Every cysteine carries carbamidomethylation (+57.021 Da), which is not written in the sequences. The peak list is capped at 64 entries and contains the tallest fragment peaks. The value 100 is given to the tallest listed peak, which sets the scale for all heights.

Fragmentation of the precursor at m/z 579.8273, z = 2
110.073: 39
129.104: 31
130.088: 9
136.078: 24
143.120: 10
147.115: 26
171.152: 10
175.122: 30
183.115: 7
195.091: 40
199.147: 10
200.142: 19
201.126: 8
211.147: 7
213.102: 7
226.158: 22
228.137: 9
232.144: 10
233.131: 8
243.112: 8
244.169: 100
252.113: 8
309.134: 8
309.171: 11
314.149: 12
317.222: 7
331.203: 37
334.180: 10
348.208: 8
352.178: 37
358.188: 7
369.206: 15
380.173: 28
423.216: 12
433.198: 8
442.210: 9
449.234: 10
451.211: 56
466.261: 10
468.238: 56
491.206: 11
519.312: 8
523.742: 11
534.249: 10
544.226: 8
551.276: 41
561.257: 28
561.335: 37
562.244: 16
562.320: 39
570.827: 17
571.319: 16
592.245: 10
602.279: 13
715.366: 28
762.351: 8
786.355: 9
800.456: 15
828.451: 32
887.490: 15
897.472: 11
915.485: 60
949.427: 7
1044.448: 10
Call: RGQEMIISPK (high, 99%)
Modified residues: none
Formula: C49H87N15O15S
Monoisotopic mass: 1157.6227 Da
Precursor mass error: +15.0 ppm
Matched intensity: 35%
Backbone bonds with an ion: 5 of 9
Protein match: TrkA family potassium uptake protein (CKN69_11330, A0A2R8A1I4)
Species: Carnobacterium divergens
What each peak is: 129.10 = y1-H2O; 130.09 = y1-NH3; 147.12 = y1; 226.16 = y2-H2O; 244.17 = y2; 331.20 = y3; 358.19 = b6 2+; 570.83 = p-H2O 2+; 571.32 = p-NH3 2+; 602.28 = b5; 715.37 = b6; 800.46 = a7; 828.45 = b7; 887.49 = a8; 897.47 = b8-H2O; 915.49 = b8

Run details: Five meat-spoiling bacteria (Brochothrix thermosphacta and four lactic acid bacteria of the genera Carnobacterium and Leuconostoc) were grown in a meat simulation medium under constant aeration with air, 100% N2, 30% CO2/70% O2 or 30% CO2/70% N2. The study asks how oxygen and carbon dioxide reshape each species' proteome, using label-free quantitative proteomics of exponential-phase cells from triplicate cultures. The sample: material: bacterial cells; medium: meat simulation medium; time: exponential growth phase. Proteolytic enzyme: trypsin. Acquired on Q Exactive HF-X with HCD.